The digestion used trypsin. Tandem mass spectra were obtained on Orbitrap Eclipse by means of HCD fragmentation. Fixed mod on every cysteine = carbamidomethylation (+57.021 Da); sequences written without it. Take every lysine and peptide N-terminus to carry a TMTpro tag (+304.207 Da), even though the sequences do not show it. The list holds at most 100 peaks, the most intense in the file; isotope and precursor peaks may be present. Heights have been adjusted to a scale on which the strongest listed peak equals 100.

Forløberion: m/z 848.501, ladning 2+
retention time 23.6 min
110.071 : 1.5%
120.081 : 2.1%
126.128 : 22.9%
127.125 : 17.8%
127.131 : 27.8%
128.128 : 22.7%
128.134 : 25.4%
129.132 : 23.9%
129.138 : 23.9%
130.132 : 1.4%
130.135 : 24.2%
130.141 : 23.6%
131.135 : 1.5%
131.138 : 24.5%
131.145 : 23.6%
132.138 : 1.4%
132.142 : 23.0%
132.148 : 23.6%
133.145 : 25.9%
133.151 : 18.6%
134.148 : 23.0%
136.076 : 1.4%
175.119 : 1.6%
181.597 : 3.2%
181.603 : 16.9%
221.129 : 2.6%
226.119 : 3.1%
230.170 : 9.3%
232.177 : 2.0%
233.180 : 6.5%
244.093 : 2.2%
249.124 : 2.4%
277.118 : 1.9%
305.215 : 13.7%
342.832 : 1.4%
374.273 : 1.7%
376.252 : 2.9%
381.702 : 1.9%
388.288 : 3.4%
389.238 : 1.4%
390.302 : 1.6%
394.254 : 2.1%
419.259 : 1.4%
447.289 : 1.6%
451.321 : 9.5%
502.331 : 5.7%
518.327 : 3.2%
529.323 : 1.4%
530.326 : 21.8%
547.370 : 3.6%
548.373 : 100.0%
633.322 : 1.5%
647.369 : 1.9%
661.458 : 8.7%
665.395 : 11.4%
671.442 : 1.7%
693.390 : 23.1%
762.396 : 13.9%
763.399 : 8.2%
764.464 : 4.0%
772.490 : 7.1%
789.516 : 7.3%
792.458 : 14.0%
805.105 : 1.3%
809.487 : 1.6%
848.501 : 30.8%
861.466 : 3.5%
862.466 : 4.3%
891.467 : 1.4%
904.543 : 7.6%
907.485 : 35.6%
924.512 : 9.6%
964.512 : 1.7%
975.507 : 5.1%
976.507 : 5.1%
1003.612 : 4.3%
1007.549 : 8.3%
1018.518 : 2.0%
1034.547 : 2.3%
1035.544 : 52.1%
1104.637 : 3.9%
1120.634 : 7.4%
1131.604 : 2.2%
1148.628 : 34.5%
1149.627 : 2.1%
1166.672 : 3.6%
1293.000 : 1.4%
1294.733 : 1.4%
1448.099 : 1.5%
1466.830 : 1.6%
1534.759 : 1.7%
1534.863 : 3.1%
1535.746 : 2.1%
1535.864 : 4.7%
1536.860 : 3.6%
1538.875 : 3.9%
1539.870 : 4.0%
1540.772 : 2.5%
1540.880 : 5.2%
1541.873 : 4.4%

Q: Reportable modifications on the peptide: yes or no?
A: No, none to report.

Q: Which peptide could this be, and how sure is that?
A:
- PQYVDQIPK: 99%

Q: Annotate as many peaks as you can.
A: y2 548.373; b6 1035.544; b5 907.485; b7 1148.628; precursor²⁺ 848.501; reporter 127.131; reporter 133.145; reporter 128.134; reporter 131.138; reporter 130.135; reporter 129.138; reporter 129.132; reporter 131.145; reporter 130.141; reporter 132.148; b3 693.390; reporter 132.142; reporter 134.148; reporter 126.128; reporter 128.128; b2 530.326; reporter 133.151; reporter 127.125; b4 792.458; intact tag 305.215; a3 665.395; y1 451.321; y3 661.458; a6 1007.549; y5 904.543; a7 1120.634; y4 789.516; y4-NH3 772.490; a2 502.331; y6 1003.612; a4 764.464; y7 1166.672; b7-NH3 1131.604; internal DQ 244.093; b7 isotope 1149.627; b6-NH3 1018.518; a1 374.273; reporter 131.135; reporter 130.132; reporter 132.138; imm(Y) 136.076; y8 1294.733

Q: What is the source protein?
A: ATP-binding cassette sub-family E member 1 (Abce1, P61222), residues 170 to 178.

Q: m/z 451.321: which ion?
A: The ion y1 accounts for m/z 451.321: the last residue (K), charge 1+.